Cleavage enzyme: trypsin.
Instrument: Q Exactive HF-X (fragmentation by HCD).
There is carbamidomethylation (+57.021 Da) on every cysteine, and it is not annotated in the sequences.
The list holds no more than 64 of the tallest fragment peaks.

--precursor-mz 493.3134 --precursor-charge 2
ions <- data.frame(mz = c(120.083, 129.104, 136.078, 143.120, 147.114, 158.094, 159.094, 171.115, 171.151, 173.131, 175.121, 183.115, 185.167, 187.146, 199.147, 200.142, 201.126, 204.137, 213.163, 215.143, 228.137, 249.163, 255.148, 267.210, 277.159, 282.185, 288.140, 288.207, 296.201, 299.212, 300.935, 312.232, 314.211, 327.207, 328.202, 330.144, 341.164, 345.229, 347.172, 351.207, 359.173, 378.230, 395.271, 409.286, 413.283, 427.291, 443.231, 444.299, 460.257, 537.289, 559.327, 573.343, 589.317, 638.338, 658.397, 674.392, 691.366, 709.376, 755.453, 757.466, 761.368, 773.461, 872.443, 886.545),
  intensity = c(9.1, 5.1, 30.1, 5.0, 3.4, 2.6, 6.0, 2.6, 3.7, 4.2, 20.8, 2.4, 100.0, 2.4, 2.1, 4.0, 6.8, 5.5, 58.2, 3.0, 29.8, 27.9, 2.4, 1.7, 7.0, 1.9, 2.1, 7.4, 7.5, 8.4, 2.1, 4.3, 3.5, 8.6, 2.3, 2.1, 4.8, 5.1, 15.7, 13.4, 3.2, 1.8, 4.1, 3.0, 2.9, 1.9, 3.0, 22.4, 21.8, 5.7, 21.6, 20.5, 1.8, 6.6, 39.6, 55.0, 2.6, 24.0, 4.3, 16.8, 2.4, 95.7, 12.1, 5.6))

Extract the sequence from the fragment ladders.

The precursor's neutral mass is 984.612 Da, given m/z 493.3134 and charge 2+.

y ladder as read from the C-terminus, with water plus a proton (19.018) as the base:
y1 175.121: +156.103 = R
y3 347.172: +172.051 = a gap that may be D + G (this step gives no order)
y4 460.257: +113.085 = L/I
y5 573.343: +113.086 = L/I
y6 674.392: +101.049 = T
y7 773.461: +99.069 = V
y8 886.545: +113.084 = L/I
MH+ exceeds the last y ion by 99.07, corresponding to V

From the N-terminus, the b series, with one proton (1.007) as its origin:
b2 213.163: +212.156 = a gap that may be L/I + V (this step gives no order)
b3 312.232: +99.069 = V
b4 413.283: +101.051 = T

Together the steps give VLVTLL<gap 172.051>R, with each open stretch written as its mass. Any L could be I.

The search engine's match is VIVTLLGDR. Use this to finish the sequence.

- GD: calculated 172.048, observed 172.051
Total: 984.597 Da calculated, 984.612 Da from the precursor.

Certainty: firm
Annotated peaks:
a2	185.167
y7	773.461
b2	213.163
y6	674.392
y4	460.257
y1	175.121
y5	573.343
y3	347.172
int. IVT-H2O	296.201
int. VT	201.126
y8	886.545
int. LG-CO	143.120
y7-H2O	755.453
b3	312.232
int. VT-CO	173.131
b4-H2O	395.271
int. IVT	314.211
y4-NH3	443.231
int. TL	215.143
b4	413.283
int. LG	171.115
y1-NH3	158.094
int. TL-CO	187.146
int. VT-H2O	183.115
y3-NH3	330.144
y7-H2O²⁺	378.230
Probable co-eluting peptide: GGLVVDVGIR, 2+, precursor 492.80. Ions: b3 228.137, y2 288.207, b4 327.207, y3 345.229, y4 444.299, y5 559.327, y6 658.397, y7 757.466